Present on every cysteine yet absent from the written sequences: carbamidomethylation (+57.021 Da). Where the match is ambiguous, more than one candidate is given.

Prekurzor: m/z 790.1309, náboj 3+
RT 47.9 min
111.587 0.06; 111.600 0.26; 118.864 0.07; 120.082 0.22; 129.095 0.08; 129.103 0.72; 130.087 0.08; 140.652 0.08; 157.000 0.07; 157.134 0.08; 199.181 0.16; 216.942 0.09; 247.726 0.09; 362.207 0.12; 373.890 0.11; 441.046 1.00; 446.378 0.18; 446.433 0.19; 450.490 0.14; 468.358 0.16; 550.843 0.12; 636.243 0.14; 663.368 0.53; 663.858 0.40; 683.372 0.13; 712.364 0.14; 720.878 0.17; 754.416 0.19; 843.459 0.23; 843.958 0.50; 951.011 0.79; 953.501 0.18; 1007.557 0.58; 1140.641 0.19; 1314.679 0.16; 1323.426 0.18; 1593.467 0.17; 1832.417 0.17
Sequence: ILKLTLFVN[Deamidated]GQPRPLESSQVK, 90%
Mods: deamidation on N9
Precursor error: +7.7 ppm
Matched intensity: 50%
Order taken from the database: I1-K3, T5-L6, F7-V8, P12-K21
Peak annotations: 120.08 immonium F | 129.10 y1-H2O | 130.09 y1-NH3 | 199.18 a2 | 362.21 int TLF | 468.36 b4 | 550.84 b10++ | 663.37 y12++ | 712.36 y13-NH3++ | 720.88 y13++ | 843.96 y15++ | 951.01 y17++ | 1007.56 y18++ | 1140.64 y10

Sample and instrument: Sample species: Homo sapiens. For digestion, trypsin was used. Peptides were fragmented with HCD.